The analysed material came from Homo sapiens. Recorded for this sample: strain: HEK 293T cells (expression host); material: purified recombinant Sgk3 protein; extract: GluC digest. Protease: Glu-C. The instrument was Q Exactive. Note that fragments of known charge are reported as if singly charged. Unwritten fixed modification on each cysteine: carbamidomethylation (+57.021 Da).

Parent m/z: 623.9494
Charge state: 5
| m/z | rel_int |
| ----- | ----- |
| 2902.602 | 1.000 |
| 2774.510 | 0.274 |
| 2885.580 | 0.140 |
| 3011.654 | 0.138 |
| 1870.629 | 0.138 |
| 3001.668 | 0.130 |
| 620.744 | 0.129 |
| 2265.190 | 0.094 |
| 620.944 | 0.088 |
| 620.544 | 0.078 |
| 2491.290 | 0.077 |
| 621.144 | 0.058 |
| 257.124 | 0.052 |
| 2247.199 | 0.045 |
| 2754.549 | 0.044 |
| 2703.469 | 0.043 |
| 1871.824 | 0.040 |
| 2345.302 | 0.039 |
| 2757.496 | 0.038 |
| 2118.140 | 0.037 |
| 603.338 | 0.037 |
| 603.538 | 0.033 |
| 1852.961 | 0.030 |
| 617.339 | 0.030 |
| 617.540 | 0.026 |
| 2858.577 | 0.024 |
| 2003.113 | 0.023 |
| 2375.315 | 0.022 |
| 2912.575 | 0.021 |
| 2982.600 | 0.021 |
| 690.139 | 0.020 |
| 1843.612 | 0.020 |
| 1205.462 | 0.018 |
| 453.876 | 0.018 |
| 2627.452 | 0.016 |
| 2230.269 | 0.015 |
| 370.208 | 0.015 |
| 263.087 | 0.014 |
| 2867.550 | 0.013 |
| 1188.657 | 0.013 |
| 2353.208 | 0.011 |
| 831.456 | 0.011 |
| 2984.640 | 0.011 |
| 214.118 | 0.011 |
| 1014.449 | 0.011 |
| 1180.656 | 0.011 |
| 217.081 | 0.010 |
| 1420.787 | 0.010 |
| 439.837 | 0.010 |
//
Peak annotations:
  263.087 y2
  2375.315 y19
  2703.469 y22
  2774.510 y23
  2902.602 y24
  3001.668 y25
  214.118 b2
  2757.496 y23-NH3
  2885.580 y24-NH3
  2984.640 y25-NH3
  620.544 precursor-NH3^5
  620.744 precursor-NH3^5 iso1
  620.944 precursor-NH3^5 iso2
  621.144 precursor-NH3^5 iso3
Best hit: NVKAGRDKYKTLRQIRQGNTKQRIDE
P(correct): 90%
Molecular formula: C131H227N47O41; Monoisotopic mass: 3114.7123 Da; Explained intensity: 63%; Cleavages seen: 6 of 25; Observed mass: 3114.711 Da; Residues whose order the peaks leave open: G5-D7, K8-I24, D25-E26